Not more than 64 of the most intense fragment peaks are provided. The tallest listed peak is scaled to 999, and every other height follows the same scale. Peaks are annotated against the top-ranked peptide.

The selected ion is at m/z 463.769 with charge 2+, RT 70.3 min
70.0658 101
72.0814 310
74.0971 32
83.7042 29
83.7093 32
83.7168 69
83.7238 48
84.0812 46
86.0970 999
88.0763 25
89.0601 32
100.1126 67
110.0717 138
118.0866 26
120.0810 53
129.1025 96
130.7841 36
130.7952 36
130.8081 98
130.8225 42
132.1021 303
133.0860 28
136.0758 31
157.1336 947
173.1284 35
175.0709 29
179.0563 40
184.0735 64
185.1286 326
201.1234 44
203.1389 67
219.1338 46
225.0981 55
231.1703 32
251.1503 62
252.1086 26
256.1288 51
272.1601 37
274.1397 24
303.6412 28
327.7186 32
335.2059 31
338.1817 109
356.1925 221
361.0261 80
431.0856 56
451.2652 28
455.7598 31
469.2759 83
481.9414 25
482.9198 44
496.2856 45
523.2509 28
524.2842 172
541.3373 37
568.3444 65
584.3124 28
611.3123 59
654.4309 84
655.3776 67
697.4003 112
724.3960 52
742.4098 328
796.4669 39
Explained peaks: y1 +I at 132.1021, y2 +S at 219.1338, y3 +H at 356.1925, y4 +L at 469.2759, y5 +V at 568.3444, y6 +S at 655.3776, y7 +S at 742.4098, b2 +AL at 185.1286, b3 +S at 272.1601, y2-H2O at 201.1234, y3-H2O at 338.1817, y4-H2O at 451.2652, y7-H2O at 724.3960, a2 at 157.1336, SS internal at 175.0709, HS internal at 225.0981, LH internal at 251.1503, SSV-H2O internal at 256.1288, SSV internal at 274.1397, Imm-V at 72.0814, Imm-L/I at 86.0970, Imm-H at 110.0717
Peptide: ALSSVLHSI
Match probability: 99%
Modifications: none
Elemental formula: C41H71N11O13
Intensity explained: 67%
Bond coverage: 7 of 8
Source protein: FYVE, RhoGEF and PH domain-containing protein 6 (FGD6, Q6ZV73)
Location: 1303-1311
Organism: Homo sapiens
Measured neutral mass: 925.523 Da

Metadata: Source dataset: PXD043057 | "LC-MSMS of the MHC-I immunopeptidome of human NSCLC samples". The sample material stems from Homo sapiens. Conditions of this sample: material: lung tumor tissue; clinical group: non-small cell lung carcinoma; extract: MHC class I immunoprecipitation (W6/32), eluted peptides. No digest: the peptides were measured without adding a protease. Analysis was carried out on orbitrap.